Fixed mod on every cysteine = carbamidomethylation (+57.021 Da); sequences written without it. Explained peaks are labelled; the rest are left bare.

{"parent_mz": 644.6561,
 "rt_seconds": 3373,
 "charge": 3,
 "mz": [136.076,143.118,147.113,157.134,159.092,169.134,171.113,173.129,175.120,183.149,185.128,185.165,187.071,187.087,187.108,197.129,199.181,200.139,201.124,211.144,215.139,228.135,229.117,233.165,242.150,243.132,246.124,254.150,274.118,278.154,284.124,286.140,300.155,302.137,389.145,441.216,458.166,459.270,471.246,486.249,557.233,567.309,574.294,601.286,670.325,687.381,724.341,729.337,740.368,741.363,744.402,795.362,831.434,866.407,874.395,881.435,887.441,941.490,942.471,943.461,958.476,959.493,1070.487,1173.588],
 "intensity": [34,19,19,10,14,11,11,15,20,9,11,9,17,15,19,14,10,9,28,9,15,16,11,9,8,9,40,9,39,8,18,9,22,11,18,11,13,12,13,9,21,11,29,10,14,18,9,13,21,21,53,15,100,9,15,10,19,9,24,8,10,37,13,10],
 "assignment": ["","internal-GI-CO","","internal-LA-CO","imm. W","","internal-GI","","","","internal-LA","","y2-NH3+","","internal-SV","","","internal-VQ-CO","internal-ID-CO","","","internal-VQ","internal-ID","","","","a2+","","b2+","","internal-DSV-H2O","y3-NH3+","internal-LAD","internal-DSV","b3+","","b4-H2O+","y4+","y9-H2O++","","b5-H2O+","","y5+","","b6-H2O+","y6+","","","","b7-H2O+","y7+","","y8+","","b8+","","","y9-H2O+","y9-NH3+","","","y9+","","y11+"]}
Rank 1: SWDSVLADVQSGIDRVNA (secure, 99%)
Calculated monoisotopic mass: 1930.9385 Da; Error: +4.1 ppm; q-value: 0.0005; Observed mass: 1930.946 Da

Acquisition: Protease for the digest: trypsin.